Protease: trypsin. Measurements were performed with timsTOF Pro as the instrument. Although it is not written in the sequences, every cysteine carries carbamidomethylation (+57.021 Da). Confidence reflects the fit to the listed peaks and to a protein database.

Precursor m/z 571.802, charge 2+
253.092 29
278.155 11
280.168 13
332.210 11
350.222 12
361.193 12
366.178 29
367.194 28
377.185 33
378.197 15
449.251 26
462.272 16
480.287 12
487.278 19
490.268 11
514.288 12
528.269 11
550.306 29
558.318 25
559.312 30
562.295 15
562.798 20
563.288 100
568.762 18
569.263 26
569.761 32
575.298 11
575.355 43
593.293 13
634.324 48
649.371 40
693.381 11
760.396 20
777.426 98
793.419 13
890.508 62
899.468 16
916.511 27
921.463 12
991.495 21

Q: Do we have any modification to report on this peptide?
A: No reportable modification.

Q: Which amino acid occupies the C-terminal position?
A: Arginine [R].

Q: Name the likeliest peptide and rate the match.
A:
1) DHIQVFIDR	secure

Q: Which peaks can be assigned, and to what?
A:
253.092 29 b2+
278.155 11 n/a
280.168 13 n/a
332.210 11 n/a
350.222 12 n/a
361.193 12 n/a
366.178 29 b3+
367.194 28 n/a
377.185 33 n/a
378.197 15 n/a
449.251 26 n/a
462.272 16 n/a
480.287 12 n/a
487.278 19 n/a
490.268 11 n/a
514.288 12 y8++
528.269 11 n/a
550.306 29 y4+
558.318 25 n/a
559.312 30 n/a
562.295 15 n/a
562.798 20 precursor-H2O++
563.288 100 precursor-NH3++
568.762 18 n/a
569.263 26 n/a
569.761 32 n/a
575.298 11 b5-H2O+
575.355 43 n/a
593.293 13 b5+
634.324 48 n/a
649.371 40 y5+
693.381 11 n/a
760.396 20 y6-NH3+
777.426 98 y6+
793.419 13 n/a
890.508 62 y7+
899.468 16 n/a
916.511 27 n/a
921.463 12 n/a
991.495 21 n/a